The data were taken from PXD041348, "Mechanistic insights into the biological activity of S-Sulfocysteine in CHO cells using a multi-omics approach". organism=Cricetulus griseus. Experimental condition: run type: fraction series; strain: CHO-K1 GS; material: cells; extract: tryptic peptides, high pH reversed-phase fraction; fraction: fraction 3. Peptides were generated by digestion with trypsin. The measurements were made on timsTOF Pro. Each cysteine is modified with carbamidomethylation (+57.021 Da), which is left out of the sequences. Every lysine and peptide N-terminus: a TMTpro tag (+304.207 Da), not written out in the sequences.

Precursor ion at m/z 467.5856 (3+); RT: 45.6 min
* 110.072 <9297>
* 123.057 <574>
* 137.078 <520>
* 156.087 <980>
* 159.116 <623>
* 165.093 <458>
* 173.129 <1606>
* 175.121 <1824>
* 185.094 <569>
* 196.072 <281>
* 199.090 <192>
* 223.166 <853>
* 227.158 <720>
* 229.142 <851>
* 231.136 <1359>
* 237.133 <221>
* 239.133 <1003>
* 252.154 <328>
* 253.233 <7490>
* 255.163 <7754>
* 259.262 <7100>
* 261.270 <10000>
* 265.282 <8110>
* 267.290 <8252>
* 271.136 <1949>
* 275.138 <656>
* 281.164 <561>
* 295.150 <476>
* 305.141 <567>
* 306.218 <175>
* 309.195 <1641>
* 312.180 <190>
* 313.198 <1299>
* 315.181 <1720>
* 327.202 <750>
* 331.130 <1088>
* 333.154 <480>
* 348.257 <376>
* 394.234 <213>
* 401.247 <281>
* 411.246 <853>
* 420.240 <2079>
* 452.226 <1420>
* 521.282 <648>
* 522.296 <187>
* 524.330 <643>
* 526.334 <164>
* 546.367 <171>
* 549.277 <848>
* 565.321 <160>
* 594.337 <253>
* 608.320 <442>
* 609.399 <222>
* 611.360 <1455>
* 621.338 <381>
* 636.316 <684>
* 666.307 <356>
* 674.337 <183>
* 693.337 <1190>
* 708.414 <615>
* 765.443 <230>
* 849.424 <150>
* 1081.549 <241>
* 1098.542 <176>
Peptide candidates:
#1 DESGPSIVHR [99%]
PTMs: only the fixed ones; Calculated monoisotopic mass: 1399.7380 Da; Precursor error: -2.2 ppm; Intensity explained: 22%; Specificity: one end was not made by the enzyme
Interpreted peaks: {"175.12": "y1+", "312.18": "y2+", "411.25": "y3+", "524.33": "y4+", "611.36": "y5+", "708.41": "y6+", "765.44": "y7+", "420.24": "b1+", "549.28": "b2+", "636.32": "b3+", "693.34": "b4+", "295.15": "y2-NH3+", "594.34": "y5-NH3+", "521.28": "a2+", "608.32": "a3+", "110.07": "imm(H)"}